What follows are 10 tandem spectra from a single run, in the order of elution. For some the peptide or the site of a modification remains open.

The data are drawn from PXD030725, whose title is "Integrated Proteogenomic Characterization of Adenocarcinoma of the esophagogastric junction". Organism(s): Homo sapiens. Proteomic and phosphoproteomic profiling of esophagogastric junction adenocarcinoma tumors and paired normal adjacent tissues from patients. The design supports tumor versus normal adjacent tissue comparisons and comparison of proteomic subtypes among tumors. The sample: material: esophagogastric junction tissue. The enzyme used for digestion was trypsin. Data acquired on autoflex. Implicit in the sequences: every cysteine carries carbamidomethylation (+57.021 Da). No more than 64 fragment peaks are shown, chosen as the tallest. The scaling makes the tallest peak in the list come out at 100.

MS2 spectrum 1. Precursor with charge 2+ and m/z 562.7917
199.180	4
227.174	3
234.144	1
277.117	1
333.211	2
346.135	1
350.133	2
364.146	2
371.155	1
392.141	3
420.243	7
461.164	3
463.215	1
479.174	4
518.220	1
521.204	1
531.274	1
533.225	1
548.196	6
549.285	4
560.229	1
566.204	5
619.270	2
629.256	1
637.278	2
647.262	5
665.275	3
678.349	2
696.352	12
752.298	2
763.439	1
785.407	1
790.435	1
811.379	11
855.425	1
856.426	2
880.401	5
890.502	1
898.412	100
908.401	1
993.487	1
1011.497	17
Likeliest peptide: IISDFESVSK - almost certain
Theoretical neutral mass: 1123.5761 Da
Matched peaks:
199.180 a2
227.174 b2
234.144 y2
277.117 int FE
333.211 y3
350.133 int SDF
364.146 int FES
392.141 int DFE
420.243 y4
463.215 int ISDF
479.174 int SDFE
531.274 y5-H2O
549.285 y5
696.352 y6
811.379 y7
880.401 y8-H2O
898.412 y8
993.487 y9-H2O
1011.497 y9

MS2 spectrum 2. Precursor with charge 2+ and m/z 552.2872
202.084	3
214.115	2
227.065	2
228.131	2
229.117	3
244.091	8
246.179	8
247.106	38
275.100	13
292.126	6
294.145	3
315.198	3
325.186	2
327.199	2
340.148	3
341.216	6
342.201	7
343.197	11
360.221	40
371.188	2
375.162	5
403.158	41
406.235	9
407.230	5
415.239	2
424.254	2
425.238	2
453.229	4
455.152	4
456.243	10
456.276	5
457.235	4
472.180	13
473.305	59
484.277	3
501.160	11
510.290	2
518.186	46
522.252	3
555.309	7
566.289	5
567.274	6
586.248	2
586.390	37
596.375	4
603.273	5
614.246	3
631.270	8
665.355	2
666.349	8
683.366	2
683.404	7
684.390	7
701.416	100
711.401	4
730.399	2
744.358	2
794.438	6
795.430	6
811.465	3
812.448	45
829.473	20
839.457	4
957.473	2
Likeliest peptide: [-18.0106]-EYQDLLNVK - more likely than not
Matched peaks:
214.115 int NV
228.131 int LN
229.117 int DL
244.091 int QD
246.179 y2
247.106 a2
275.100 b2
292.126 int YQ
327.199 int LNV
341.216 int LLN
342.201 y6-H2O++
343.197 y3-NH3
360.221 y3
375.162 a3
403.158 b3
406.235 y7-H2O++
415.239 y7++
456.243 int DLLN
456.276 y4-NH3
473.305 y4
501.160 b4-NH3
518.186 b4
586.390 y5
603.273 a5
614.246 b5-NH3
631.270 b5
683.404 y6-H2O
684.390 y6-NH3
701.416 y6
744.358 b6
811.465 y7-H2O
812.448 y7-NH3
829.473 y7
957.473 b8

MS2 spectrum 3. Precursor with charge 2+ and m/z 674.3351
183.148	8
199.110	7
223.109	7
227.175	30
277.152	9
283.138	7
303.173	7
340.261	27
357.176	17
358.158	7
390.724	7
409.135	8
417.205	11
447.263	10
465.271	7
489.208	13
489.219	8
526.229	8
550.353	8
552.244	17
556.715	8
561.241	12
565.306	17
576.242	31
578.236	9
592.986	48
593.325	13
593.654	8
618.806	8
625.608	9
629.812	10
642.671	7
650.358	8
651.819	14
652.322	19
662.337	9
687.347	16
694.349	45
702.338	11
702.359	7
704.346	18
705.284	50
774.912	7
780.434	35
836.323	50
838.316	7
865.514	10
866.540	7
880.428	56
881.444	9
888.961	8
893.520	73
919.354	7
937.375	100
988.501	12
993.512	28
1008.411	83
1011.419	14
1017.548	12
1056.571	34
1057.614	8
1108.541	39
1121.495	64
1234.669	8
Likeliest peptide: LLLATMESMN[-17.0265]GGK - more likely than not
Matched peaks:
227.175 b2
340.261 b3
489.208 y5
552.244 y11-H2O++
561.241 y11++
576.242 y6
705.284 y7
836.323 y8
919.354 y9-H2O
937.375 y9
1008.411 y10
1121.495 y11

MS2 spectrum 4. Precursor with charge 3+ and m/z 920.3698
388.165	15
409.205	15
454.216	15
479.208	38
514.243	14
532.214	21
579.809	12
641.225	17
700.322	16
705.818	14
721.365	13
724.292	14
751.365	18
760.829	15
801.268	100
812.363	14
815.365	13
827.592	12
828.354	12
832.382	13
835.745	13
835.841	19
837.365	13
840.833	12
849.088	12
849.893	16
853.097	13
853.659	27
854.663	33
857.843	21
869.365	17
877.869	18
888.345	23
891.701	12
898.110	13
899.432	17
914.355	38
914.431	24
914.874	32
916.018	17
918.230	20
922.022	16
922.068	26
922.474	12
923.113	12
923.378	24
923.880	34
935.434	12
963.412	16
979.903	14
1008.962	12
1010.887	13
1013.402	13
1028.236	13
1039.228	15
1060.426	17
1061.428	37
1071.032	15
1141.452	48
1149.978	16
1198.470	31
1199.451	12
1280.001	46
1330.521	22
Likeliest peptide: VTYNN[+0.9840]FSWHASTECFLCSCCSK - less likely; VTYN[+0.9840]NFSWHASTECFLCSCCSK - less likely
Matched peaks for the first candidate:
760.829 b13-H2O++
801.268 y6
840.833 b14-H2O++
914.355 y7
914.874 b15-NH3++
923.378 b15++
923.880 b15++ iso1
979.903 b16++
1061.428 y8
1141.452 y18++
1198.470 y19++
1280.001 y20++
1330.521 y21++

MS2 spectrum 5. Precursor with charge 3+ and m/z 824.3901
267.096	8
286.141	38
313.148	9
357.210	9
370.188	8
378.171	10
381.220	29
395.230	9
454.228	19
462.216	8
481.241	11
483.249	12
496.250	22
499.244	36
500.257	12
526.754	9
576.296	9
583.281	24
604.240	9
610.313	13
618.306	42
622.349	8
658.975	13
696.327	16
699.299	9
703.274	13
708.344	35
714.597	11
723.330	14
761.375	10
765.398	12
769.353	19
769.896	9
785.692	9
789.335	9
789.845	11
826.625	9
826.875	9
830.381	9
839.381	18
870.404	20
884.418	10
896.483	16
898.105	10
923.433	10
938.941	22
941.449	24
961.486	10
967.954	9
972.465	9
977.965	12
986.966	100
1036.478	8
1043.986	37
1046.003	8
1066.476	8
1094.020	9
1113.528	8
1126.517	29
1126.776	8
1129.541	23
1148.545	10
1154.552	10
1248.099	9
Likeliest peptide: VN[+0.9840]AVNPTVVMTSMGQATWSDPHK - highly likely
Theoretical neutral mass: 2470.1621 Da
Matched peaks:
286.141 b3
313.148 int NPT
381.220 y3
462.216 y8-H2O++
481.241 b5-H2O
496.250 y4
499.244 b5
583.281 y5
723.330 y13++
769.353 y6
870.404 y7
923.433 y8-H2O
941.449 y8
977.965 y18-H2O++
986.966 y18++
1043.986 y19++
1126.517 y10

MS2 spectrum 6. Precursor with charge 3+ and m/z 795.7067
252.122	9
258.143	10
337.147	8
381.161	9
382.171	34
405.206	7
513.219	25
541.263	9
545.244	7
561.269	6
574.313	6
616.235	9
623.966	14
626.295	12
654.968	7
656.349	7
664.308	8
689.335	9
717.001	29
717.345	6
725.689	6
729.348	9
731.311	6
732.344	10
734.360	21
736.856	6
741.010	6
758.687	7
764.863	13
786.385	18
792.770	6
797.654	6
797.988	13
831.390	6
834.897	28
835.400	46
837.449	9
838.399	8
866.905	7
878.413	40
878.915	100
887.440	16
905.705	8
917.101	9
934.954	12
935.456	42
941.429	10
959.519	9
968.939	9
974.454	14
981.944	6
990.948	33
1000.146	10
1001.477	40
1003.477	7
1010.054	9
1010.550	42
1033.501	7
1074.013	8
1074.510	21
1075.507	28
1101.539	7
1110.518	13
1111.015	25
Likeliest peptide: KEEHLSIEDFTQAFGM[+15.9949]TPAAF - highly likely
Theoretical neutral mass: 2384.0995 Da
Matched peaks:
258.143 b2
405.206 y4
541.263 b9++
729.348 b12++
764.863 b13++
837.449 b7
838.399 b14++
866.905 b15++
981.944 b17-H2O++
990.948 b17++
1110.518 b20++
1111.015 b20++ iso1

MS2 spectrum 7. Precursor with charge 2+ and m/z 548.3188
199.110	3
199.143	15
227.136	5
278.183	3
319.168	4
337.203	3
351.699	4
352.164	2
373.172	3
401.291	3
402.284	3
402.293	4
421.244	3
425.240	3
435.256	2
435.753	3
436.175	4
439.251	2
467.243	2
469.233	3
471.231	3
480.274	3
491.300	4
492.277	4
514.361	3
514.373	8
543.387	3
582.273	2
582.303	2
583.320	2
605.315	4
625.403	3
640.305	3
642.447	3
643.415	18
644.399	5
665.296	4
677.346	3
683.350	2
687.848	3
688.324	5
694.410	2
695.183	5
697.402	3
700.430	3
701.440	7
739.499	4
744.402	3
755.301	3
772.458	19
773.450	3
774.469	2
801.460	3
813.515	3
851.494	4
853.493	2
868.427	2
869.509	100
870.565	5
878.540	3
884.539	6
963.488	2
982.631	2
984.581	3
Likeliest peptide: [+26.0157]-LSPEELLLR - highly likely
Theoretical neutral mass: 1094.6336 Da
Matched peaks:
199.143 a2
227.136 b2
401.291 y3
435.256 y7++
469.233 int PEEL
514.373 y4
582.273 b5
625.403 y5-H2O
643.415 y5
677.346 b6-H2O
772.458 y6
851.494 y7-H2O
869.509 y7

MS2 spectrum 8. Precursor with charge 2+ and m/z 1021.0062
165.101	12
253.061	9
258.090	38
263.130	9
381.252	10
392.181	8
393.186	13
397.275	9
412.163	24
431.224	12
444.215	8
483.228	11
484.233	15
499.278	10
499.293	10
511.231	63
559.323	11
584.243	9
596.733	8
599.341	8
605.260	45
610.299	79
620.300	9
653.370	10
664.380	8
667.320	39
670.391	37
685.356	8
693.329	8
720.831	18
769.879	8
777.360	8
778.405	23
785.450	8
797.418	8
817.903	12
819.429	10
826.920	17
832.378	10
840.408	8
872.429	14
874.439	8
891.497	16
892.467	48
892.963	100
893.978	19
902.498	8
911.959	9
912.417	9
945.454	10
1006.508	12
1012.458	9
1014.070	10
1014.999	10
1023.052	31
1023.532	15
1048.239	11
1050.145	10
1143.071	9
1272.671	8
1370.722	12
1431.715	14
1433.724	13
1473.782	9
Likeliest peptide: [+26.0157]-CAPGVVGPAEADIDFDIIR - about even
Matched peaks:
258.090 b2
412.163 b4
511.231 b5
610.299 b6
667.320 b7
778.405 y6
891.497 y7
892.467 y17++
892.963 y17++ iso1
1006.508 y8
1431.715 y13

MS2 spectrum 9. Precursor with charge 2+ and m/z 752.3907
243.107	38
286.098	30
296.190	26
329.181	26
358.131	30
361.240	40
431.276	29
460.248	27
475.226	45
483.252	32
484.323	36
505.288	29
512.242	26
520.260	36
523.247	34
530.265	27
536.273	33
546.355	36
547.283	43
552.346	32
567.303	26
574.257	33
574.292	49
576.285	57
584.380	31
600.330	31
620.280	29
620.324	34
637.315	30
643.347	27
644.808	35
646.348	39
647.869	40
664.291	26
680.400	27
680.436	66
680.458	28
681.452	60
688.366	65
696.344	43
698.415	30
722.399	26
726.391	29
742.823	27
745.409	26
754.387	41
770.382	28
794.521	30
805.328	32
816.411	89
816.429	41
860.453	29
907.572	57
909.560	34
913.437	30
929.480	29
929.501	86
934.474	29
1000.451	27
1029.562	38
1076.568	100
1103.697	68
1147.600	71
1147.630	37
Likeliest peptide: N[+0.9840]AGLAFIELVNEGR - about even; NAGLAFIELVNEGR via the M+1 peak - less likely
Matched peaks for the first candidate:
475.226 y4
574.292 y5
688.366 b7
816.429 y7
929.501 y8
1029.562 b10
1076.568 y9
1147.600 y10

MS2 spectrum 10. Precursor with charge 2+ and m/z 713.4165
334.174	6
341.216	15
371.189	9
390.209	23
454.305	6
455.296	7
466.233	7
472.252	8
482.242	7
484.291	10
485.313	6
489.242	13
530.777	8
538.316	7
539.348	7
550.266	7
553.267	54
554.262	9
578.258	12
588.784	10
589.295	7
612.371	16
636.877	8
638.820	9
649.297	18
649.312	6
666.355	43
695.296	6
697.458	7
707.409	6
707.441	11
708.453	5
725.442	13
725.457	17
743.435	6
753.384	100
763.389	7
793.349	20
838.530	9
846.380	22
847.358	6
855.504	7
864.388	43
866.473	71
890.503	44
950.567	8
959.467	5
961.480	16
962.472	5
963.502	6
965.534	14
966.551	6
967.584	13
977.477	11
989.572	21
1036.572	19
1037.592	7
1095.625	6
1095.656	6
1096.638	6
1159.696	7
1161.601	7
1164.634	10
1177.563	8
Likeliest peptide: QIVLTGILEQVVN - more likely than not
Matched peaks:
341.216 b3
454.305 b4
538.316 b5-NH3
612.371 b6
697.458 a7
707.441 b7-H2O
725.457 b7
838.530 b8
950.567 b9-NH3
967.584 b9
1095.656 b10